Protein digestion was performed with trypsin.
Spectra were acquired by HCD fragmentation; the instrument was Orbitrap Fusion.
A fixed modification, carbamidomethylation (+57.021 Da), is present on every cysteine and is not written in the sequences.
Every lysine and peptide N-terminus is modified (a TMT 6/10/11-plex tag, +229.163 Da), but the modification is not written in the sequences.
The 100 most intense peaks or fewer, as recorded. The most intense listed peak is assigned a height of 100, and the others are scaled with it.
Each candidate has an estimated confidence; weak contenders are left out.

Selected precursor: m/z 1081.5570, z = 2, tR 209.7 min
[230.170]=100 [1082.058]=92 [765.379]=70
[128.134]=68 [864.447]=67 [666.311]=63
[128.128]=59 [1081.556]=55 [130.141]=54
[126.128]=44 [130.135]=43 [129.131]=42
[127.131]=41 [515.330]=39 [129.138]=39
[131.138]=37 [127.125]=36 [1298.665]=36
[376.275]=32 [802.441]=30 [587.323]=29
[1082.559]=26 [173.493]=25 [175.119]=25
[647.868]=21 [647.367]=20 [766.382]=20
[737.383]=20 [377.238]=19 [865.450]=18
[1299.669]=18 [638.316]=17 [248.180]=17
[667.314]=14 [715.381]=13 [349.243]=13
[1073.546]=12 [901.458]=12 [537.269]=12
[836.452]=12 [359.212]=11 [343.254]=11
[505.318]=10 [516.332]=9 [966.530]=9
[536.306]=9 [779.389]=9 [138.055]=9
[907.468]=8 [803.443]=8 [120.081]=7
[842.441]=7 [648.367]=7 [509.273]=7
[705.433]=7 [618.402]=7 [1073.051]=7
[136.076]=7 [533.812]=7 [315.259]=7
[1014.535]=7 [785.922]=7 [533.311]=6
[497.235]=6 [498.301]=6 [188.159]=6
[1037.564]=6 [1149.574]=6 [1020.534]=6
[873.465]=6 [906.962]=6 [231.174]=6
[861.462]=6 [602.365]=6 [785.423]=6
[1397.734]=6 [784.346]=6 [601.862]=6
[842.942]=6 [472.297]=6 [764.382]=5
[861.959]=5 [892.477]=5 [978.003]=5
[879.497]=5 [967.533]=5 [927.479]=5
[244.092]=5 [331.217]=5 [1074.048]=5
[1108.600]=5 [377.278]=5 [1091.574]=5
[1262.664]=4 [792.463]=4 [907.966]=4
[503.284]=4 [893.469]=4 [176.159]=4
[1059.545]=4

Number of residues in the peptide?
Peptide length = 17 residues.

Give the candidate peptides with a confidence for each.
FCEVVPGLNDTADNLLR, probability 99%

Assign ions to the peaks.
imm. F at 120.08, reporter at 126.13, reporter at 127.13, reporter at 127.13, reporter at 128.13, reporter at 128.13, reporter at 129.13, reporter at 129.14, reporter at 130.14, reporter at 130.14, reporter at 131.14, y1 at 175.12, intact tag at 230.17, intact tag isotope at 231.17, a1 at 349.24, b1 at 377.24, int PGLND at 497.24, y4-NH3 at 498.30, a2 at 509.27, y4 at 515.33, y4 isotope at 516.33, b2 at 537.27, a3 at 638.32, b3 at 666.31, b3 isotope at 667.31, a4 at 737.38, b4 at 765.38, b4 isotope at 766.38, y7 at 802.44, y7 isotope at 803.44, a5 at 836.45, b5 at 864.45, b5 isotope at 865.45, precursor-NH3++ at 1073.05, precursor-NH3++ isotope at 1073.55, precursor-NH3++ 2nd isotope at 1074.05, precursor++ at 1081.56, precursor++ isotope at 1082.06, precursor++ 2nd isotope at 1082.56, y12 at 1298.67, y12 isotope at 1299.67, y13 at 1397.73

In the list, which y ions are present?
y1, y4, y7, y12 and y13.